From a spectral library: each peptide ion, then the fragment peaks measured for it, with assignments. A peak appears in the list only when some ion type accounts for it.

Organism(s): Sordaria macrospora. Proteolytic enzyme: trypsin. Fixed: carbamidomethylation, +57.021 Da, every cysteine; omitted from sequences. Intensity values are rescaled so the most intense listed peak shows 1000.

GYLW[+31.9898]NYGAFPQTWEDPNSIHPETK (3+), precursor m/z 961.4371
212.102,"23" [int PN]
221.092,"235" [b2]
226.118,"151" [int PQ]
227.101,"21" [int PE]
248.160,"120" [y2]
250.118,"21" [int NY-CO]
278.114,"32" [int NY]
288.133,"22" [int TW]
292.129,"52" [int YGA]
309.155,"35" [int PQT-H2O]
327.166,"78" [int PQT]
328.149,"21" [int PET]
332.160,"57" [int LW[+31.9898]]
333.119,"32" [int W[+31.9898]N]
334.176,"128" [b3]
335.134,"51" [int NYG]
373.186,"26" [int FPQ]
406.172,"48" [int NYGA]
446.205,"54" [int LW[+31.9898]N]
456.240,"28" [y4-H2O]
474.255,"600" [y4]
549.280,"86" [int PNSIH]
552.245,"41" [b4]
593.306,"90" [y5-H2O]
611.313,"266" [y5]
642.287,"56" [int PQTWE]
649.261,"76" [b5-NH3]
724.392,"24" [y6]
757.316,"215" [int PQTWED]
869.344,"23" [b7-NH3]
881.407,"36" [y15-NH3²⁺]
925.472,"42" [y8]
940.376,"48" [b8-NH3]
1004.524,"45" [y9-H2O]
1005.499,"35" [y9-NH3]
1022.530,"1000" [y9]
1087.446,"45" [b9-NH3]
1104.478,"28" [b9]
1137.554,"238" [y10]
1266.595,"213" [y11]
1452.674,"258" [y12]
1553.720,"220" [y13]
1681.776,"29" [y14]
1778.844,"425" [y15]
1925.885,"175" [y16]
Confidence in the match: 90%

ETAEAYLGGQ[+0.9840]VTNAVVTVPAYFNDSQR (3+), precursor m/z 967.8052
201.088,"20" [int AE]
201.124,"10" [int VT]
272.124,"22" [int AEA]
284.124,"15" [b3-H2O]
302.133,"14" [b3]
332.162,"10" [int PAY]
386.206,"14" [int VTNA]
390.209,"58" [y3]
413.167,"27" [b4-H2O]
431.175,"18" [b4]
484.201,"51" [b5-H2O]
502.214,"28" [b5]
505.234,"27" [y4]
619.282,"20" [y5]
637.286,"11" [a6]
647.267,"46" [b6-H2O]
665.277,"52" [b6]
760.353,"41" [b7-H2O]
766.342,"43" [y6]
778.362,"56" [b7]
817.370,"13" [b8-H2O]
835.385,"21" [b8]
929.414,"53" [y7]
1000.451,"36" [y8]
1021.452,"19" [b10]
1080.482,"22" [y9-NH3]
1097.497,"1000" [y9]
1120.522,"16" [b11]
1196.568,"47" [y10]
1297.607,"93" [y11]
1388.623,"29" [b14-H2O]
1396.672,"49" [y12]
1406.649,"146" [b14]
1495.738,"12" [y13]
1505.724,"14" [b15]
Confidence in the match: 95%